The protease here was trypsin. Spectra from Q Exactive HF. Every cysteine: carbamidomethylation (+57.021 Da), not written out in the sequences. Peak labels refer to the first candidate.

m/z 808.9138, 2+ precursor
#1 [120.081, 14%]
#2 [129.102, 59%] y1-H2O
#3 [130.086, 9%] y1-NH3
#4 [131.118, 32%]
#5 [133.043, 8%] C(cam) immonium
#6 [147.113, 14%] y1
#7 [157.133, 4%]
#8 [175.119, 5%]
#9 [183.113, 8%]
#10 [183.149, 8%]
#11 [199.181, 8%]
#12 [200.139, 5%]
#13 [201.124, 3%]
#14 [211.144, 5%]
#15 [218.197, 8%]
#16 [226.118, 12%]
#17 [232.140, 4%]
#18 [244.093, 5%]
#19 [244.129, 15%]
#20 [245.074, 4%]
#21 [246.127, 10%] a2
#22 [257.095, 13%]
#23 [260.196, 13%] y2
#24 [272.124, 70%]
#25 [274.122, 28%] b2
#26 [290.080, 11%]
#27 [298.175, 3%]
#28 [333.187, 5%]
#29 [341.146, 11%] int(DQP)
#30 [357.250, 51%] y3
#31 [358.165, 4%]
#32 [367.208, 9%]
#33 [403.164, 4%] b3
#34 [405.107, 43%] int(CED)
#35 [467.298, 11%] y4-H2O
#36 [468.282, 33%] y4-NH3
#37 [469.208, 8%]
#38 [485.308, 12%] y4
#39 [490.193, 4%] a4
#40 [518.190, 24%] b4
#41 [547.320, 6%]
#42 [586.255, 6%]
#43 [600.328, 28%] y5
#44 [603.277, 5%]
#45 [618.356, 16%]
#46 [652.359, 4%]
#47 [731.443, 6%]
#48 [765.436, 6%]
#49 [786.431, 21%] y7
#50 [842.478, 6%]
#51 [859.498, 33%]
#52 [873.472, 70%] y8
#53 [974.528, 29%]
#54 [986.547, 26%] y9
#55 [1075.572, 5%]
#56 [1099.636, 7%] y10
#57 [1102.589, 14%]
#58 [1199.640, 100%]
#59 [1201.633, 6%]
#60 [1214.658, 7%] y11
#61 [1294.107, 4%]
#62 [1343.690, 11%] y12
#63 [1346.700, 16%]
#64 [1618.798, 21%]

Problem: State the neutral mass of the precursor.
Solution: The value is 1615.813 Da, the product of (m/z − 1.00728) and 2.

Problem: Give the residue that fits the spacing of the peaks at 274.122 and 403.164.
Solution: gap=129.042; residue=glutamate (E); residue mass=129.043

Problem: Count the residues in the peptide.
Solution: Its length is 14 residues.

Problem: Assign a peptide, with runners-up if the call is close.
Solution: LCEDLLSSVDQPLK
Certainty: confident

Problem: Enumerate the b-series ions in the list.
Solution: b2, b3 and b4.

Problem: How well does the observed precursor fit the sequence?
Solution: Using the theoretical m/z of 808.9136, one obtains an error of +0.2 ppm.